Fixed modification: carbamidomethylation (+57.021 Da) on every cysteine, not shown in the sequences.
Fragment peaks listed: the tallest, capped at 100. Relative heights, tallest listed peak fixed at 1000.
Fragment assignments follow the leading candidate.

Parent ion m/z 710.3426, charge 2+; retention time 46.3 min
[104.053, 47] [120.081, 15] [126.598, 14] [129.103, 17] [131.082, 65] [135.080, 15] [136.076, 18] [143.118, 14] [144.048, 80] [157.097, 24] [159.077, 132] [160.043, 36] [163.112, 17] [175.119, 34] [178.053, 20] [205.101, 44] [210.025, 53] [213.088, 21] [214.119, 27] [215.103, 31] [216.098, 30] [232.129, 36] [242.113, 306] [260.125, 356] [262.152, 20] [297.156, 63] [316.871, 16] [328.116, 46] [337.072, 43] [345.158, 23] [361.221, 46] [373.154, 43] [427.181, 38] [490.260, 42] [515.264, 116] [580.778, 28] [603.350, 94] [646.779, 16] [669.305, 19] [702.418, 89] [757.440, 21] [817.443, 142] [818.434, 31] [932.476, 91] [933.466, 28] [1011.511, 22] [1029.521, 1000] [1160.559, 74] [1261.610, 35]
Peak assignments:
104.053 imm. M
131.082 a2
159.077 b2
175.119 y1
213.088 int. PD
215.103 int. DV
232.129 a3
242.113 b3-H2O
260.125 b3
262.152 y2
328.116 int. PDD
361.221 y3
373.154 b4-H2O
427.181 int. PDDV
490.260 y4
515.264 y9²⁺
580.778 y10²⁺
603.350 y5
669.305 int. PDDVLE
702.418 y6
817.443 y7
932.476 y8
1011.511 y9-H2O
1029.521 y9
1160.559 y10
1261.610 y11
Peptide: SATMPDDVLEVSR
Reliability: very high, 99%
Elemental formula: C58H98N16O23S | Calculated mass: 1418.6711 Da | Share of listed intensity explained: 82% | Backbone bonds with an ion: 11 of 12 | Peptide ends: one end was not made by the enzyme | Stretches of unproven order: S1-A2

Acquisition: Digestion was done with trypsin. The fragmentation method was HCD, and the measurements were made on Q Exactive.